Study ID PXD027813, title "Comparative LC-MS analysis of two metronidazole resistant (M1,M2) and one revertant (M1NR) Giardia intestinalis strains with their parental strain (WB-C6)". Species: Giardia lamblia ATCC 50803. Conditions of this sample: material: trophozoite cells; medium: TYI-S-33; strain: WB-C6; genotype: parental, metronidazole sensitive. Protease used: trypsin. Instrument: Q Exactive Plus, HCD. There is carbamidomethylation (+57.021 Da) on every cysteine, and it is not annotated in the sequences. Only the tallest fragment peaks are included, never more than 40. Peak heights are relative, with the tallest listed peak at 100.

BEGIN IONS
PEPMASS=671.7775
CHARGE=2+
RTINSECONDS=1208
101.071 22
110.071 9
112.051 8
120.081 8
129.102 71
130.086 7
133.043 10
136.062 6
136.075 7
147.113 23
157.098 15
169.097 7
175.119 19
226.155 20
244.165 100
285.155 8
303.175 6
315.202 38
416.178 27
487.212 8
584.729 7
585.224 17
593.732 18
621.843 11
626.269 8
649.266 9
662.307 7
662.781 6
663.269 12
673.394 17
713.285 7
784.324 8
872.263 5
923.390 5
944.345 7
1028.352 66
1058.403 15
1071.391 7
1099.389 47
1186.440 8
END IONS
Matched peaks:
147.113 → y1 +K
244.165 → y2 +P
315.202 → y3 +A
713.285 → y6 +TCD(na)
784.324 → y7 +A
1058.403 → y9 +NC
593.732 → y10++ +Q
157.098 → b2 +GV
285.155 → b3 +Q
1028.352 → b9
1099.389 → b10 +A
130.086 → y1-NH3
226.155 → y2-H2O
584.729 → y10-H2O++
585.224 → y10-NH3++
129.102 → a2
1071.391 → a10
663.269 → parent-NH3++
169.097 → int(AP)
101.071 → immonium Q
133.043 → immonium C(cam)
Sequence: GVQNCATCDAPK with a sodium ion in place of a proton (+21.982 Da); the site is not settled
How sure: highly likely
Neutral mass: 1341.540 Da